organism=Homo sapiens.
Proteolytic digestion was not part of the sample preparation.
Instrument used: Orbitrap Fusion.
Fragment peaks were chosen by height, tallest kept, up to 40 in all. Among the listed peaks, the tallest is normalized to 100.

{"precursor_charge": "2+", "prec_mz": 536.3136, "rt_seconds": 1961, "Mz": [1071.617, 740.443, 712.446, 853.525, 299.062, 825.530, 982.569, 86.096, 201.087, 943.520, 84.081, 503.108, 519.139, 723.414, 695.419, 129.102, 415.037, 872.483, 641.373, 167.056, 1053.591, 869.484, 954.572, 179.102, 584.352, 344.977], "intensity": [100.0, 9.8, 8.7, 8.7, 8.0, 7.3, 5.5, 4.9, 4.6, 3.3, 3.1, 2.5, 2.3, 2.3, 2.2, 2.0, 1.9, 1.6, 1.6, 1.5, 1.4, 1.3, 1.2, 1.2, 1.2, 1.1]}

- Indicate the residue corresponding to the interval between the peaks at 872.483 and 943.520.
  Gap 71.037: alanine (A), residue mass 71.037.

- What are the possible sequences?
  KAIRDGVIEA
Probability: 99%

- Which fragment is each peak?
  872.48 [y8], 943.52 [y9], 584.35 [b5], 641.37 [b6], 740.44 [b7], 853.53 [b8], 982.57 [b9], 201.09 [y2-H2O], 723.41 [b7-NH3], 712.45 [a7], 825.53 [a8], 954.57 [a9], 1071.62 [parent], 84.08 [immonium K-NH3], 86.10 [immonium L/I]

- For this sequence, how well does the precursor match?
  Against the calculated m/z of 536.3115, the error is +4.0 ppm.

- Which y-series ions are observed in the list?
  y8 and y9.